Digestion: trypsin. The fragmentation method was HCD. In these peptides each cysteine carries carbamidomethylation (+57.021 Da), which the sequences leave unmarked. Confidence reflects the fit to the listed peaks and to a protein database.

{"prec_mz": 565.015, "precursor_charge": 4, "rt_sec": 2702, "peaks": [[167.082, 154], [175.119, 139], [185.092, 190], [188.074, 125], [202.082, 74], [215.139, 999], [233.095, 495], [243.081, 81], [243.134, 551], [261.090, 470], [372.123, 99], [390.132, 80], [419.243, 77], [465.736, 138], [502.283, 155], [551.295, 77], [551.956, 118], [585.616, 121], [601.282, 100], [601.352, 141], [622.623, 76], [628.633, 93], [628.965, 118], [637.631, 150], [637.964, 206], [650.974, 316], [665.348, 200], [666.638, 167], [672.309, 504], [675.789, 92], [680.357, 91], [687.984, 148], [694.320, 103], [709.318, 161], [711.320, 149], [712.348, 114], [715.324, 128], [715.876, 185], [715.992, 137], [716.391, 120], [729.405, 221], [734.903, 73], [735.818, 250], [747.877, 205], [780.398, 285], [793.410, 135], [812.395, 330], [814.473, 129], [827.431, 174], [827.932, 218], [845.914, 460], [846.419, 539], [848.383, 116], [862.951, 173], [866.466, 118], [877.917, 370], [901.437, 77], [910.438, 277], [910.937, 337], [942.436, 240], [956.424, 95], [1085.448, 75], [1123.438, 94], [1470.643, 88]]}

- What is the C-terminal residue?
  Arginine (R)

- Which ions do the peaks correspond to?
  175.12 (y1); 419.24 (y3); 665.35 (y5); 793.41 (y6); 465.74 (y7^2); 712.35 (y11^2); 747.88 (y12^2); 812.40 (y13^2); 877.92 (y14^2); 585.62 (y14^3); 942.44 (y15^2); 628.63 (y15^3); 672.31 (y16^3); 715.32 (y17^3); 243.13 (b2); 502.28 (y4-64); 601.35 (y5-64); 729.41 (y6-64); 866.47 (y7-64); 680.36 (y11-64^2); 715.88 (y12-64^2); 780.40 (y13-64^2); 845.91 (y14-64^2); 910.44 (y15-64^2); 215.14 (a2); 372.12 (internal EME-18); 390.13 (internal EME); 628.97 (y15^3+i); 846.42 (y14-64^2+i); 910.94 (y15-64^2+i)

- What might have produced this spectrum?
  - LEMEMEAARHEHQVM(ox)LMR - fairly high, 95%

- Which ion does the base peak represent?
  That peak, m/z 215.139, is a2: the first 2 residues (LE), charge 1+, minus CO.

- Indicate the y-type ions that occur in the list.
  y1, y3, y5, y6, y7, y11, y12, y13, y14, y15, y16 and y17.

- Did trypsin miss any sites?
  Cleavage did not occur after R9; the total is 1.

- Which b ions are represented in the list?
  b2.